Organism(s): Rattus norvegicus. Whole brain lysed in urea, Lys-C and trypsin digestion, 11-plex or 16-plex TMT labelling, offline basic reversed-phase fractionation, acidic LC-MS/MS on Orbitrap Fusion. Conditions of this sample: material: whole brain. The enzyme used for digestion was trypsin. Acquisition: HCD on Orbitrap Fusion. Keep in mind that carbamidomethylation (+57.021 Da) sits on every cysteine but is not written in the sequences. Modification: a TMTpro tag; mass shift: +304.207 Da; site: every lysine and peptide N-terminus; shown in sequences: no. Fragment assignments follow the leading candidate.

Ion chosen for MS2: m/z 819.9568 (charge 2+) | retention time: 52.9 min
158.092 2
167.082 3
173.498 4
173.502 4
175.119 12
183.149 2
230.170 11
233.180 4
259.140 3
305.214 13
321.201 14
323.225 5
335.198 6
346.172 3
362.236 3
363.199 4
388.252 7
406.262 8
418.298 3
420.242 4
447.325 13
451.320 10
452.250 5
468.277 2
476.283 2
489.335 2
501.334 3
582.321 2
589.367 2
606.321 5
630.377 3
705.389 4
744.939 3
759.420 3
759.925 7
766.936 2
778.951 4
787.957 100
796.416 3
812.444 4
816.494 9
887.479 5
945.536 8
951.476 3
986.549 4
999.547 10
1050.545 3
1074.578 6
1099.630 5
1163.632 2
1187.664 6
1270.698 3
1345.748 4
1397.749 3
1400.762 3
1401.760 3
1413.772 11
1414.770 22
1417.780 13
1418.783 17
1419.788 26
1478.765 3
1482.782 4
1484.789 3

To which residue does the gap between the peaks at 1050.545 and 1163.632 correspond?
Observed difference: 113.087. Matching residue: leucine or isoleucine (L/I). Residue mass: 113.084.

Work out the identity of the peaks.
175.119: y1+; 363.199: y3+; 476.283: y4+; 589.367: y5+; 816.494: y8+; 945.536: y9+; 1074.578: y10+; 1187.664: y11+; 452.250: b1+; 951.476: b6+; 1050.545: b7+; 1163.632: b8+; 158.092: y1-NH3+; 259.140: y2-NH3+; 346.172: y3-NH3+; 501.334: b2-CH4SO+; 630.377: b3-CH4SO+; 759.420: b4-CH4SO+; 887.479: b6-CH4SO+; 986.549: b7-CH4SO+; 1099.630: b8-CH4SO+; 1345.748: b10-H2O+; 787.957: parent-CH4SO++; 305.214: tag ion

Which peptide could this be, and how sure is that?
M(+15.99)IEEAGVIISTR
Confidence: high